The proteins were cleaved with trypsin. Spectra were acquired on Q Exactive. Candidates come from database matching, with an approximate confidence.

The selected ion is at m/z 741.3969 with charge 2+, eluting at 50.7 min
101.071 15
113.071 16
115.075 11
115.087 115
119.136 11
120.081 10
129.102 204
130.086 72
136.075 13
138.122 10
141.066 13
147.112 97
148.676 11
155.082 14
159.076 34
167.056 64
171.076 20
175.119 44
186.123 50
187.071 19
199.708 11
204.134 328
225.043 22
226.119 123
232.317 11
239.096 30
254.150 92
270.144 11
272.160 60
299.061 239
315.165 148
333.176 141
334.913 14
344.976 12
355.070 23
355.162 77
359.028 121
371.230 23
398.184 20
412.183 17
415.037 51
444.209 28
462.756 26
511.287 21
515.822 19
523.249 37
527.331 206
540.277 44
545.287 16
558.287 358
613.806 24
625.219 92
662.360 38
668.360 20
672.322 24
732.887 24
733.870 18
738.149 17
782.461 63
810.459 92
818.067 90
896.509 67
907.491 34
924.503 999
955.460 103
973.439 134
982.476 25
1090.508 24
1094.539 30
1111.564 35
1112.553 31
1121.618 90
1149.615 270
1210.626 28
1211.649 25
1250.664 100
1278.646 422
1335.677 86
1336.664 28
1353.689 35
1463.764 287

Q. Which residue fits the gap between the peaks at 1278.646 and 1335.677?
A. The gap comes to 57.031. The residue that fits is glycine (G), residue mass 57.021.

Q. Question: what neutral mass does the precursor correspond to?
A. 1480.779 Da. Working: subtract the proton mass 1.00728 from the m/z, then multiply by 2.

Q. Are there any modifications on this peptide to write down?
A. Nope.

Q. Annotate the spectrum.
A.
m/z 147.112: y1
m/z 204.134: y2
m/z 333.176: y3
m/z 558.287: y5
m/z 955.460: y8
m/z 1111.564: y9
m/z 1210.626: y10
m/z 662.360: y11++
m/z 159.076: b2
m/z 272.160: b3
m/z 371.230: b4
m/z 527.331: b5
m/z 810.459: b7
m/z 924.503: b8
m/z 462.756: b8++
m/z 511.287: b9++
m/z 1149.615: b10
m/z 1278.646: b11
m/z 1335.677: b12
m/z 129.102: y1-H2O
m/z 130.086: y1-NH3
m/z 186.123: y2-H2O
m/z 315.165: y3-H2O
m/z 444.209: y4-NH3
m/z 540.277: y5-H2O
m/z 1094.539: y9-NH3
m/z 141.066: b2-H2O
m/z 254.150: b3-H2O
m/z 782.461: a7
m/z 896.509: a8
m/z 1121.618: a10
m/z 1250.664: a11
m/z 732.887: precursor-NH3++
m/z 187.071: internal EG
m/z 226.119: internal PQ
m/z 355.162: internal PQE
m/z 398.184: internal PWN
m/z 412.183: internal PQEG
m/z 101.071: immonium Q

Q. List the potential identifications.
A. GTLVRPWNPQEGK, firm

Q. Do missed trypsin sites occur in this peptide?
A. Zero missed sites.